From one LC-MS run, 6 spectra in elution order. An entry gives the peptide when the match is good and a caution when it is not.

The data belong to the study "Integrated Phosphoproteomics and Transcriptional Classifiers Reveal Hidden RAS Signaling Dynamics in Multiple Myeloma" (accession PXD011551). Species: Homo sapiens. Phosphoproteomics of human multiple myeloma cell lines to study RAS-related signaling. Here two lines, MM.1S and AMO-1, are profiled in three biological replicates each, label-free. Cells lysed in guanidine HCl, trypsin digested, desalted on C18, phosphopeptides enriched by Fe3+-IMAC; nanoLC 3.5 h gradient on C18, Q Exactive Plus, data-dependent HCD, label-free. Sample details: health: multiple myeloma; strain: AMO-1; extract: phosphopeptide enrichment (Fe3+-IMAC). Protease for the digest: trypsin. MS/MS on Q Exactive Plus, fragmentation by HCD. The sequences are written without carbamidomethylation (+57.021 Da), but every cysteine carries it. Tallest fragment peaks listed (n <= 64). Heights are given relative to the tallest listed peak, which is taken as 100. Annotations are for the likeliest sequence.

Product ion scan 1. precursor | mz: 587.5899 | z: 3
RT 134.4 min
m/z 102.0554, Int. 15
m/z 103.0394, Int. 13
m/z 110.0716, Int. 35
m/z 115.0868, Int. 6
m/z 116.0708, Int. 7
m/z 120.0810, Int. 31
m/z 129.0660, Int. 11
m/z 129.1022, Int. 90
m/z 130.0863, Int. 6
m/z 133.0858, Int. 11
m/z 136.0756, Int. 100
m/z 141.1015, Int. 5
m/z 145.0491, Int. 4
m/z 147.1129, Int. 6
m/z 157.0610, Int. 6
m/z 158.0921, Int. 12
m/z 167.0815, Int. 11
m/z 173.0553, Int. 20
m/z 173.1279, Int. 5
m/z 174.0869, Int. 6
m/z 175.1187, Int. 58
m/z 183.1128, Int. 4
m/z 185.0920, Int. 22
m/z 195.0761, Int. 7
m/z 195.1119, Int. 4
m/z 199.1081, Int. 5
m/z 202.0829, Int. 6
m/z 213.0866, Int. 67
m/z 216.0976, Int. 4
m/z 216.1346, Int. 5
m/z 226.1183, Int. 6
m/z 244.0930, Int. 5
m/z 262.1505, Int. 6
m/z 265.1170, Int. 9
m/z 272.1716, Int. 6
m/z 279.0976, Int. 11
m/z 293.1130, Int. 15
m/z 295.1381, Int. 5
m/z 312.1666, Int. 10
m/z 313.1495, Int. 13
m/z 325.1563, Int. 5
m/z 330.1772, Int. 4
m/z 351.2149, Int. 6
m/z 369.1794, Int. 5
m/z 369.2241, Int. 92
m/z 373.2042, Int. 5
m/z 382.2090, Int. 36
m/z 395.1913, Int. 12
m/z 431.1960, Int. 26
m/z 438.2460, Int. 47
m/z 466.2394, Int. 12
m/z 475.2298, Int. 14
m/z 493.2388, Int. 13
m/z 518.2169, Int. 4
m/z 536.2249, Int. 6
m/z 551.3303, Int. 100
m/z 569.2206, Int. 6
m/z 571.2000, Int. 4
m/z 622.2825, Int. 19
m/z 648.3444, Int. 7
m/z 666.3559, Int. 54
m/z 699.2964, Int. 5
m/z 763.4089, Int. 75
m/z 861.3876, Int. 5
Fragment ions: 175.1187 y1, 272.1716 y2, 369.2241 y3, 536.2249 y4, 325.1563 y5^2+, 861.3876 y7, 431.1960 y7^2+, 202.0829 b2, 330.1772 b3, 493.2388 b4, 622.2825 b5, 158.0921 y1-NH3, 351.2149 y3-H2O, 438.2460 y4-H3PO4, 518.2169 y4-H2O, 551.3303 y5-H3PO4, 666.3559 y6-H3PO4, 763.4089 y7-H3PO4, 382.2090 y7-H3PO4^2+, 312.1666 b3-H2O, 313.1495 b3-NH3, 475.2298 b4-H2O, 174.0869 a2, 185.0920 int DP-CO, 195.1119 int PP, 213.0866 int DP, 216.1346 int SK, 265.1170 int YE-CO, 279.0976 int YD, 293.1130 int YE, 571.2000 int YEYD, 102.0554 imm E, 136.0756 imm Y
Potential peptides:
1. NSKYEYDPDIS[Phospho]PPR [near certain, 99%]
Mods: phosphorylation on S11
Theoretical neutral mass: 1759.7454 Da
Measured neutral mass: 1759.748 Da

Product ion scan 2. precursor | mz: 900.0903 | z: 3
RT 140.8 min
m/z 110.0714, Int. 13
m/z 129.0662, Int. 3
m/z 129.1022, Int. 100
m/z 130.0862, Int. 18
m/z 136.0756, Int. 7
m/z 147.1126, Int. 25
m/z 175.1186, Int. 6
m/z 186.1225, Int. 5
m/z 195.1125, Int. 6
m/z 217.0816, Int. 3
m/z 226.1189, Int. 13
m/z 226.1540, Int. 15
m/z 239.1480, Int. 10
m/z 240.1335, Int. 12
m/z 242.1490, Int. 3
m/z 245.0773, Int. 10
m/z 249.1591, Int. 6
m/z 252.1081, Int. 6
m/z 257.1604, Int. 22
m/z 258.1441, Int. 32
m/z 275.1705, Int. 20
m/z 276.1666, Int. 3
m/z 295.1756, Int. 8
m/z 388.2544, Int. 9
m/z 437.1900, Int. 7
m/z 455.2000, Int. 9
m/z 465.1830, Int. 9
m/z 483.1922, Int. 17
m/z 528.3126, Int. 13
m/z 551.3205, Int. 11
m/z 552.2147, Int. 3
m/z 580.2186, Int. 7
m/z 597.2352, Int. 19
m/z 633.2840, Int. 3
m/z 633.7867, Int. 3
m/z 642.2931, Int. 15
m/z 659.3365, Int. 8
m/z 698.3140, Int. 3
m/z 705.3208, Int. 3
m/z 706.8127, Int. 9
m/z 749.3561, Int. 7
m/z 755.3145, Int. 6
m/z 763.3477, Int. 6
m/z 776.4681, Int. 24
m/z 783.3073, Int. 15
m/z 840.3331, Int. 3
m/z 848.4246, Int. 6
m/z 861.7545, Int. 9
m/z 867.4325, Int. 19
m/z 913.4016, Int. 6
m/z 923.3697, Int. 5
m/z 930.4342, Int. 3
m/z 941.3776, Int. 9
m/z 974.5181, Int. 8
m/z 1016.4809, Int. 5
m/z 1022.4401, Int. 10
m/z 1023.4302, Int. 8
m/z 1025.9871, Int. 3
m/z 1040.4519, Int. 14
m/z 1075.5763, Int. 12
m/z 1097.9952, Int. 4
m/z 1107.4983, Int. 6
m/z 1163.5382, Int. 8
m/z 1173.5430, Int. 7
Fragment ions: 147.1126 y1, 275.1705 y2, 388.2544 y3, 551.3205 y4, 276.1666 y4^2+, 776.4681 y6, 1173.5430 y9, 483.1922 b6, 597.2352 b7, 783.3073 b8, 840.3331 b9, 941.3776 b10, 1040.4519 b11, 642.2931 b13^2+, 706.8127 b14^2+, 763.3477 b15^2+, 129.1022 y1-H2O, 130.0862 y1-NH3, 257.1604 y2-H2O, 258.1441 y2-NH3, 974.5181 y8-H3PO4, 1075.5763 y9-H3PO4, 465.1830 b6-H2O, 580.2186 b7-NH3, 923.3697 b10-H2O, 1022.4401 b11-H2O, 1023.4302 b11-NH3, 633.2840 b13-H2O^2+, 633.7867 b13-NH3^2+, 1163.5382 b22-H3PO4^2+, 455.2000 a6, 755.3145 a8, 867.4325 prec-H3PO4^3+, 217.0816 int DE-CO, 226.1540 int PK, 242.1490 int IQ, 245.0773 int DE, 252.1081 int HN, 110.0714 imm H, 136.0756 imm Y
Potential peptides:
1. GGSGSHNWGTVKDELTES[Phospho]PKYIQK [very likely, 95%]
Mods: phosphorylation on S18
Theoretical neutral mass: 2697.2436 Da
Measured neutral mass: 2697.249 Da

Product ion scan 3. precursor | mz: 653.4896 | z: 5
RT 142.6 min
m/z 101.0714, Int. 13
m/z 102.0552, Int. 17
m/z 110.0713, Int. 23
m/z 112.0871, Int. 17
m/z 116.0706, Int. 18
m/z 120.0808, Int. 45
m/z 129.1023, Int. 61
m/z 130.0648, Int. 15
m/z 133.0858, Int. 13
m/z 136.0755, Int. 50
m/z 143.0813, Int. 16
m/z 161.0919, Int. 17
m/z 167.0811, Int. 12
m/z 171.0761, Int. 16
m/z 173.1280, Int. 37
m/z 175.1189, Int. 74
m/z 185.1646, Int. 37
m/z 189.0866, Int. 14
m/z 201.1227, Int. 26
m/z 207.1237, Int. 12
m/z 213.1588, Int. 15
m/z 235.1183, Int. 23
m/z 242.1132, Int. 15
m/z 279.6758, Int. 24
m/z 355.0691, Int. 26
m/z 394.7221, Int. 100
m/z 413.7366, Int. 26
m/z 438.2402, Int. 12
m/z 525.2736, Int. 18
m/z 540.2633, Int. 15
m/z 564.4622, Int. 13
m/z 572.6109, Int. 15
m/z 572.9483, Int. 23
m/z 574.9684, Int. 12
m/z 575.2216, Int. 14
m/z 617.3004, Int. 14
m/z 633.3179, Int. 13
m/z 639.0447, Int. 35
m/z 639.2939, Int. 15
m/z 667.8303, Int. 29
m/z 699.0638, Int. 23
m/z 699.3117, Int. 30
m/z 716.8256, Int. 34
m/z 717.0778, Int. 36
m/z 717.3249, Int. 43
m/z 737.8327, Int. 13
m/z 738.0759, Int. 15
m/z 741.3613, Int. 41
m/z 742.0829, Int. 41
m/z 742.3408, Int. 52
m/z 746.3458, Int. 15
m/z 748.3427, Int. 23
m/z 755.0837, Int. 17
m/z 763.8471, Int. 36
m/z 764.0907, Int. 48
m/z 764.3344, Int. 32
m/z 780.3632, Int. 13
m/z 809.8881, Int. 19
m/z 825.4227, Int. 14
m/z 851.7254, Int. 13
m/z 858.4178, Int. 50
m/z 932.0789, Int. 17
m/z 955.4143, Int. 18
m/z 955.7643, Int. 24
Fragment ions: 175.1189 y1, 279.6758 y4^2+, 394.7221 y6^2+, 617.3004 y10^2+, 667.8303 y11^2+, 741.3613 y12^2+, 809.8881 y13^2+, 540.2633 y13^3+, 858.4178 y14^2+, 572.6109 y14^3+, 780.3632 y18^3+, 201.1227 b2, 173.1280 a2, 102.0552 imm E, 110.0713 imm H, 112.0871 imm R-NH3, 120.0808 imm F, 136.0755 imm Y, 572.9483 y14^3+ iso1
Potential peptides:
1. ISTAS[Phospho]GDGRHYCYPHFTCAVDTENIRR [long shot, 35%]
2. IST[Phospho]ASGDGRHYCYPHFTCAVDTENIRR [long shot, 25%]
3. ISTASGDGRHY[Phospho]CYPHFTCAVDTENIRR [long shot, 15%]
4. IS[Phospho]TASGDGRHYCYPHFTCAVDTENIRR [long shot, 5%]
Measured neutral mass: 3262.412 Da

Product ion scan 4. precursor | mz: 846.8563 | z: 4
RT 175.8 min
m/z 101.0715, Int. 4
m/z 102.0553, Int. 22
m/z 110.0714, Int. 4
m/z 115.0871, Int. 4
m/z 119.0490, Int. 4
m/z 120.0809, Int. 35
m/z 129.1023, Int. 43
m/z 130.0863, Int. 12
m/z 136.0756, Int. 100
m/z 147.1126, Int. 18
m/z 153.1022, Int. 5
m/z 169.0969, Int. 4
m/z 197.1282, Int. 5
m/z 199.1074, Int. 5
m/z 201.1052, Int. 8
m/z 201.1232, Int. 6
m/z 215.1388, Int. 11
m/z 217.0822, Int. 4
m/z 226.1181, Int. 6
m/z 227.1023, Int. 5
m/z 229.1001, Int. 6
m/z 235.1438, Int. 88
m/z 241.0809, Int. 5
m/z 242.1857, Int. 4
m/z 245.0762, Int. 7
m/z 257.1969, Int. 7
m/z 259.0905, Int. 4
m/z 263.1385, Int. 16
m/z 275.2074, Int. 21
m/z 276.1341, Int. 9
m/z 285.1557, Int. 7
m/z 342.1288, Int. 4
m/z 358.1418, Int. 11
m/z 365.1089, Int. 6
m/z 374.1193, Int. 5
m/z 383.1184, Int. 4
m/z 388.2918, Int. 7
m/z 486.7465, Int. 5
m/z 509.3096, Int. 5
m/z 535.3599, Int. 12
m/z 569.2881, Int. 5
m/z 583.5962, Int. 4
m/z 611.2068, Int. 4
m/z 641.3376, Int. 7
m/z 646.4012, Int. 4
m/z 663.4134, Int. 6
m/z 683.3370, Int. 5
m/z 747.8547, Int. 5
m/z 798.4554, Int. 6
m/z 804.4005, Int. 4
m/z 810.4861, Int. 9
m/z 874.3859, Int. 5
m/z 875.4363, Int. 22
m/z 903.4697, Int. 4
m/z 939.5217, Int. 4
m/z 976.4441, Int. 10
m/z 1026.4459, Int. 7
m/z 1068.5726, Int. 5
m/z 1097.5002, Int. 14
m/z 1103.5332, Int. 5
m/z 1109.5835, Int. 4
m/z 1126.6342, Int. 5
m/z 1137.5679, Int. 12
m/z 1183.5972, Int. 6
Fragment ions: 147.1126 y1, 275.2074 y2, 388.2918 y3, 535.3599 y4, 663.4134 y5, 810.4861 y6, 939.5217 y7, 1068.5726 y8, 1183.5972 y9, 263.1385 b2, 903.4697 b8, 1137.5679 b10, 569.2881 b10^2+, 683.3370 b12^2+, 747.8547 b13^2+, 129.1023 y1-H2O, 130.0863 y1-NH3, 257.1969 y2-H2O, 235.1438 a2, 169.0969 int AP, 201.1052 int PM-CO, 217.0822 int DE-CO, 229.1001 int PM, 241.0809 int EE-H2O, 242.1857 int IK, 245.0762 int DE, 259.0905 int EE, 276.1341 int FQ, 358.1418 int PME, 374.1193 int DEE, 101.0715 imm Q, 102.0553 imm E, 120.0809 imm F, 136.0756 imm Y
Potential peptides:
1. YVSGKRPDYAPMES[Phospho]S[Phospho]DEEDEEFQFIKK [near certain, 99%]
Mods: phosphorylation on S14 and phosphorylation on S15
Theoretical neutral mass: 3383.3982 Da
Measured neutral mass: 3383.396 Da

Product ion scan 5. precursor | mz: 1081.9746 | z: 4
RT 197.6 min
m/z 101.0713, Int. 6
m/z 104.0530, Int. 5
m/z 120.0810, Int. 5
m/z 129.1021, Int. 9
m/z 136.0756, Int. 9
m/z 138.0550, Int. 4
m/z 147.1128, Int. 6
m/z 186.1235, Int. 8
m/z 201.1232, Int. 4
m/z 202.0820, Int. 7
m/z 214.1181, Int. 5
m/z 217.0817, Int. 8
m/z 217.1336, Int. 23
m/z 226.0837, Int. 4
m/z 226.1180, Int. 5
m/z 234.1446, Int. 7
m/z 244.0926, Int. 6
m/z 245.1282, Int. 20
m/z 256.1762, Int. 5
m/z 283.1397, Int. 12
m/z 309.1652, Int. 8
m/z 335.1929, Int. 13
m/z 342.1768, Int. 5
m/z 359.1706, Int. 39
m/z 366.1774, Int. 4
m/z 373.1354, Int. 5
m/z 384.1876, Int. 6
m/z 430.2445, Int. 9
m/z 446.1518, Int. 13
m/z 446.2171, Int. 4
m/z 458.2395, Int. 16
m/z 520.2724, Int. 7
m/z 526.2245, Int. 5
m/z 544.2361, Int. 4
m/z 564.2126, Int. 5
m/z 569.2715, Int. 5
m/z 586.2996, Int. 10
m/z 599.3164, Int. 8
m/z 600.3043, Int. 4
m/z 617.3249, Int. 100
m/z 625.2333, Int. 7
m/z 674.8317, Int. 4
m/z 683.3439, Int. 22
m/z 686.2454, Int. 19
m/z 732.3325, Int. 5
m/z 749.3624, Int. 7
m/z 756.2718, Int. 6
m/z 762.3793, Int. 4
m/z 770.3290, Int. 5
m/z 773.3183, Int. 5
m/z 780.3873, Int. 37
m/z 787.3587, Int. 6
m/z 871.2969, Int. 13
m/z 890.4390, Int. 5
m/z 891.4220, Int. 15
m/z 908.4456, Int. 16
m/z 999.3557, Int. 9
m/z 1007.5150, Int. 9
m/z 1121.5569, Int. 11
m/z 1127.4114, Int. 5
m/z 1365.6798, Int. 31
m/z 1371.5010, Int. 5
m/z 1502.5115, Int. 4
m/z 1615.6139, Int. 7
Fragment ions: 147.1128 y1, 234.1446 y2, 335.1929 y3, 520.2724 y5, 617.3249 y6, 309.1652 y6^2+, 780.3873 y7, 908.4456 y8, 1007.5150 y9, 1121.5569 y10, 1365.6798 y12, 683.3439 y12^2+, 256.1762 b2, 625.2333 b5, 756.2718 b6, 871.2969 b7, 999.3557 b8, 1127.4114 b9, 564.2126 b9^2+, 686.2454 b11^2+, 1615.6139 b13, 129.1021 y1-H2O, 599.3164 y6-H2O, 600.3043 y6-NH3, 762.3793 y7-H2O, 890.4390 y8-H2O, 891.4220 y8-NH3, 674.8317 y12-NH3^2+, 120.0810 b2-NH3^2+, 773.3183 b7-H3PO4, 186.1235 int NV-CO, 201.1232 int IS, 202.0820 int NS, 214.1181 int NV, 217.0817 int SE, 217.1336 int PF-CO, 244.0926 int DQ, 245.1282 int PF, 283.1397 int PGQ, 342.1768 int NVQ, 359.1706 int PFN, 373.1354 int QED, 384.1876 int PGQT, 446.1518 int SEND, 458.2395 int PFNV, 586.2996 int PFNVQ, 749.3624 int PFNVQY, 101.0713 imm Q, 104.0530 imm M, 136.0756 imm Y
Potential peptides:
1. VRS[Phospho]SDMDQQEDMISGVENSNVSENDIPFNVQYPGQTSK [toss-up, 60%]
2. VRSS[Phospho]DMDQQEDMISGVENSNVSENDIPFNVQYPGQTSK [long shot, 35%]
Measured neutral mass: 4323.869 Da

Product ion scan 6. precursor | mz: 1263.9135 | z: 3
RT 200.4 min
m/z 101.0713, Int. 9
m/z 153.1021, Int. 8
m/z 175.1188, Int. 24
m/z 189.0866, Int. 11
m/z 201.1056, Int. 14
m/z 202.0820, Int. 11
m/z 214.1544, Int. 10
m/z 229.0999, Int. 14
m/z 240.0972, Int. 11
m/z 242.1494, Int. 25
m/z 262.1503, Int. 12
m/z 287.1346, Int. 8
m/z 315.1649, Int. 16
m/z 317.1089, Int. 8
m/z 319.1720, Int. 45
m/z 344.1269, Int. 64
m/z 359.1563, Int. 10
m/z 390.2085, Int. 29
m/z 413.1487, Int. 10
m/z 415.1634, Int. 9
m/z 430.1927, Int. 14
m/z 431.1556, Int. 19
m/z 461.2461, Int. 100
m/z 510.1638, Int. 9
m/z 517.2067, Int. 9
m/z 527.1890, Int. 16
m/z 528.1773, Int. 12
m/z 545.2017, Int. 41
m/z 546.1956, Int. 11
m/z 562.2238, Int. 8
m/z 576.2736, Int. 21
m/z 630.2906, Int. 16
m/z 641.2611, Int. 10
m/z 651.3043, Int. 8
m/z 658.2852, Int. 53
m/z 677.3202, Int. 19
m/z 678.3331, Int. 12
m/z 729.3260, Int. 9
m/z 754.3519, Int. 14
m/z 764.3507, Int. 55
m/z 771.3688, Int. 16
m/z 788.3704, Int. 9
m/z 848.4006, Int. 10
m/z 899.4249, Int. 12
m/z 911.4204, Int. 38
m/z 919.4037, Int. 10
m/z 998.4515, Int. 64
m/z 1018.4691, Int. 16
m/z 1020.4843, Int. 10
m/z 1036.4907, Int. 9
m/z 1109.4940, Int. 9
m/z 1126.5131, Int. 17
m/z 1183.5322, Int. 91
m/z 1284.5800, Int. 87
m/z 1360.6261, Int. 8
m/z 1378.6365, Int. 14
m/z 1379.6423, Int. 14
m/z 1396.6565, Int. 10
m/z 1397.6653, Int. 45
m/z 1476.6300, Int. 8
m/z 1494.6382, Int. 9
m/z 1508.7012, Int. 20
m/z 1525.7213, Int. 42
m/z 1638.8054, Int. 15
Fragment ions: 175.1188 y1, 262.1503 y2, 319.1720 y3, 390.2085 y4, 461.2461 y5, 576.2736 y6, 677.3202 y7, 764.3507 y8, 911.4204 y9, 998.4515 y10, 1126.5131 y11, 1183.5322 y12, 1284.5800 y13, 1397.6653 y14, 1525.7213 y15, 1638.8054 y16, 189.0866 b2, 1494.6382 b14, 1109.4940 y11-NH3, 1379.6423 y14-H2O, 1508.7012 y15-NH3, 754.3519 y15-H2O^2+, 359.1563 b4-H3PO4, 1036.4907 b10-H3PO4, 1476.6300 b14-H2O, 201.1056 int PM-CO, 202.0820 int SN, 214.1544 int IQ-CO, 229.0999 int PM, 242.1494 int IQ, 287.1346 int TGQ, 315.1649 int SNL, 317.1089 int DSN, 344.1269 int PMD, 415.1634 int APMD, 430.1927 int DSNL, 431.1556 int PMDS, 545.2017 int PMDSN, 658.2852 int PMDSNL, 101.0713 imm Q
Potential peptides:
1. STST[Phospho]PNVHMVSTTAPMDSNLIQLTGQSFSTDAAGSR [toss-up, 55%]
2. STS[Phospho]TPNVHMVSTTAPMDSNLIQLTGQSFSTDAAGSR [long shot, 25%]
3. STSTPNVHMVS[Phospho]TTAPMDSNLIQLTGQSFSTDAAGSR [long shot, 10%]
Measured neutral mass: 3788.719 Da